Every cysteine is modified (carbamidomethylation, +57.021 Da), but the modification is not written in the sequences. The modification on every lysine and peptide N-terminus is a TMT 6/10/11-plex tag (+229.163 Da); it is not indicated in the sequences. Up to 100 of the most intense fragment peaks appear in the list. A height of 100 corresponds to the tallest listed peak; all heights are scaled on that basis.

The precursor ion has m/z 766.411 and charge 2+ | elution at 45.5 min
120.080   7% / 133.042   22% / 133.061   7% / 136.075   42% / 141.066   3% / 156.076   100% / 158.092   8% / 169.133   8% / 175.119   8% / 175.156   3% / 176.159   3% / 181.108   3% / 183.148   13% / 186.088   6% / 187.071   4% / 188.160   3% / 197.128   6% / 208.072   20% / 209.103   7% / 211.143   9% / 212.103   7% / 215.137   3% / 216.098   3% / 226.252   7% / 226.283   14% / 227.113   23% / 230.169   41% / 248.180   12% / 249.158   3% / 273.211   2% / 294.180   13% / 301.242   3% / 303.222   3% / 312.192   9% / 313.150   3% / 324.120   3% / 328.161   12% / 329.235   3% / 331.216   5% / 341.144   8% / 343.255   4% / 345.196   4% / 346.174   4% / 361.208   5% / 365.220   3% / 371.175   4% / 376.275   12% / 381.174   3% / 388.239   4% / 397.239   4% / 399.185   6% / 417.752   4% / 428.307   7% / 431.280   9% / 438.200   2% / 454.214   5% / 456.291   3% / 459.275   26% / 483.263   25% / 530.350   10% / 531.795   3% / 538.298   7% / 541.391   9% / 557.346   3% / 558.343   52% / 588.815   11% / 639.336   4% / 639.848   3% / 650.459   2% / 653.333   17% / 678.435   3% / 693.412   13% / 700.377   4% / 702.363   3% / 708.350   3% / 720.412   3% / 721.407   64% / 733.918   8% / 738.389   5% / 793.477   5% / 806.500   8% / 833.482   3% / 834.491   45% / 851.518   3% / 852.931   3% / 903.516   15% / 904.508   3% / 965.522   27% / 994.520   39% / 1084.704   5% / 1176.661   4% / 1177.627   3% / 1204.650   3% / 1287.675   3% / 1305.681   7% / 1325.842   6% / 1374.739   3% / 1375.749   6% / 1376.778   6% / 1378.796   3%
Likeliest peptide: TGAVYLCPLTAH, secure, 99%
Chemical formula: C66[13C]4H111N16[15N]O19S; Monoisotopic mass: 1530.8067 Da; Specificity: one end was not made by the enzyme; Residues the ladder does not order: P8-L9
Marked peaks: imm C(cam) (133.042) | imm Y (136.075) | y(1) (156.076) | PL-CO internal (183.148) | LT-H2O internal (197.128) | y(2)-H2O (209.103) | PL internal (211.143) | LT internal (215.137) | y(2) (227.113) | whole tag (230.169) | PLT-H2O internal (294.180) | a(1) (303.222) | PLT internal (312.192) | y(3) (328.161) | b(1) (331.216) | LCP internal (371.175) | b(2) (388.239) | a(3) (431.280) | b(3) (459.275) | a(4) (530.350) | y(5) (538.298) | b(4) (558.343) | a(5) (693.412) | b(5) (721.407) | a(6) (806.500) | b(6) (834.491) | b(7) (994.520) | a(9) (1176.661) | b(9) (1204.650)

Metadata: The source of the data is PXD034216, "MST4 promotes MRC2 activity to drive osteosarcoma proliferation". The specimen is from Homo sapiens. Recorded for this sample: strain: SaOS-2; material: osteosarcoma cells; tmt mix: MST4 overexpression and empty vector control, three replicates each. The protein sample was treated with trypsin for digestion. Tandem mass spectra were obtained on Orbitrap Fusion by means of HCD fragmentation.